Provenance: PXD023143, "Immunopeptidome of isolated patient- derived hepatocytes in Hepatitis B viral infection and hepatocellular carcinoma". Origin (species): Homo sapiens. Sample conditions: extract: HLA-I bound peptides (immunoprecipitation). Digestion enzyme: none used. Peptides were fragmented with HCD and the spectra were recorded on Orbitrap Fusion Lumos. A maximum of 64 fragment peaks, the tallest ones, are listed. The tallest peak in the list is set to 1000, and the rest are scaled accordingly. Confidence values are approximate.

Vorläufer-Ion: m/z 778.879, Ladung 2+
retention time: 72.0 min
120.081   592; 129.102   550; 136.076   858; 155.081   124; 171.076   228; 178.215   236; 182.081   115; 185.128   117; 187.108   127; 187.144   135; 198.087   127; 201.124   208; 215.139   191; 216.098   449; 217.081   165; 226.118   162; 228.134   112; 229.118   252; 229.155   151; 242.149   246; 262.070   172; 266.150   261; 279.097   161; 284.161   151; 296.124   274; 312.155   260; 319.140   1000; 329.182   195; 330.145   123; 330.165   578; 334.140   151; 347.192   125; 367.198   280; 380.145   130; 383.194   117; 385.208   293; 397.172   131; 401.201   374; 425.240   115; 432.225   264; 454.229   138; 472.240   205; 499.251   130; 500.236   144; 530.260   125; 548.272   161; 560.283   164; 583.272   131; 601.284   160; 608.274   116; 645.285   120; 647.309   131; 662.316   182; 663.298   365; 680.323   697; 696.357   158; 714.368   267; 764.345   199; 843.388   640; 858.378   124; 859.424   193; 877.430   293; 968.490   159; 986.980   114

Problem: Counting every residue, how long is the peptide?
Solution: The peptide has 14 residues.

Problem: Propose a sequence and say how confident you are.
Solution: IDTLAAEYPSVTNY 99%

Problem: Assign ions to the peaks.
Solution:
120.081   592 unassigned; 129.102   550 unassigned; 136.076   858 imm(Y); 155.081   124 unassigned; 171.076   228 unassigned; 178.215   236 unassigned; 182.081   115 y1; 185.128   117 unassigned; 187.108   127 unassigned; 187.144   135 unassigned; 198.087   127 unassigned; 201.124   208 a2; 215.139   191 unassigned; 216.098   449 unassigned; 217.081   165 unassigned; 226.118   162 unassigned; 228.134   112 unassigned; 229.118   252 b2; 229.155   151 unassigned; 242.149   246 unassigned; 262.070   172 unassigned; 266.150   261 int. PSV-H2O; 279.097   161 y2-NH3; 284.161   151 int. PSV; 296.124   274 y2; 312.155   260 b3-H2O; 319.140   1000 unassigned; 329.182   195 unassigned; 330.145   123 unassigned; 330.165   578 b3; 334.140   151 unassigned; 347.192   125 unassigned; 367.198   280 unassigned; 380.145   130 y3-NH3; 383.194   117 unassigned; 385.208   293 int. LAAE; 397.172   131 y3; 401.201   374 int. DTLA; 425.240   115 b4-H2O; 432.225   264 unassigned; 454.229   138 unassigned; 472.240   205 unassigned; 499.251   130 int. PSVTN; 500.236   144 unassigned; 530.260   125 unassigned; 548.272   161 unassigned; 560.283   164 unassigned; 583.272   131 y5; 601.284   160 unassigned; 608.274   116 unassigned; 645.285   120 unassigned; 647.309   131 unassigned; 662.316   182 y6-H2O; 663.298   365 y6-NH3; 680.323   697 y6; 696.357   158 b7-H2O; 714.368   267 b7; 764.345   199 unassigned; 843.388   640 y7; 858.378   124 unassigned; 859.424   193 b8-H2O; 877.430   293 b8; 968.490   159 unassigned; 986.980   114 unassigned